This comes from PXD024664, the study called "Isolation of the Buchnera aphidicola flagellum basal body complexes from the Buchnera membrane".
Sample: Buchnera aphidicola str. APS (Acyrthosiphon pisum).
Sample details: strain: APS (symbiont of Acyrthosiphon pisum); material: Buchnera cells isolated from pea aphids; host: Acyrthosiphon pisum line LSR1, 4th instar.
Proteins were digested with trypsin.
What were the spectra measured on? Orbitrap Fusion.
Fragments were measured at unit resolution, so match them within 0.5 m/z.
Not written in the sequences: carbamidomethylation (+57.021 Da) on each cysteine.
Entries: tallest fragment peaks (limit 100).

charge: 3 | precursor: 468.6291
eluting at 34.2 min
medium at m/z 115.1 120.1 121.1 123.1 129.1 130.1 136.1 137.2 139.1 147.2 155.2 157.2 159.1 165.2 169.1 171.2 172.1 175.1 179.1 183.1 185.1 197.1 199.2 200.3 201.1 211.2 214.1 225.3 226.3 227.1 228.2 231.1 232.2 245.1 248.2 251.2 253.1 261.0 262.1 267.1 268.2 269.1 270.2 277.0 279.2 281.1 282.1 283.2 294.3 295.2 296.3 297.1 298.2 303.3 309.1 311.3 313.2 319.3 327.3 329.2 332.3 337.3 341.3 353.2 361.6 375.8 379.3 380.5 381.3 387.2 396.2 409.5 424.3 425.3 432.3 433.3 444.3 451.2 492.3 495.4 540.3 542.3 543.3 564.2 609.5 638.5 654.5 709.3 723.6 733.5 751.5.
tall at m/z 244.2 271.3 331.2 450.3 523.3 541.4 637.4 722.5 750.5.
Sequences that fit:
#1 GRPIVNLLPLSPK 0.99
Molecular formula: C65H114N18O16 | Precursor mass error: -0.4 ppm | Bond coverage: 11 of 12 | Observed mass: 1402.865 Da | Stretches of unproven order: G1-R2
Marked peaks: 541.4 (y5), 637.4 (b6), 244.2 (y2), 331.2 (y3), 750.5 (b7), 271.3 (y5(2+)), 523.3 (b5), 638.5 (b6 M+1), 751.5 (b7 M+1), 424.3 (b4), 542.3 (y5 M+1), 147.2 (y1), 214.1 (b2), 130.1 (y1-17), 654.5 (y6), 197.1 (b2-17), 227.1 (y2-17), 311.3 (b3), 432.3 (b8(2+) or y8-18(2+)), 425.3 (b4 M+1), 313.2 (y3-18), 444.3 (y4)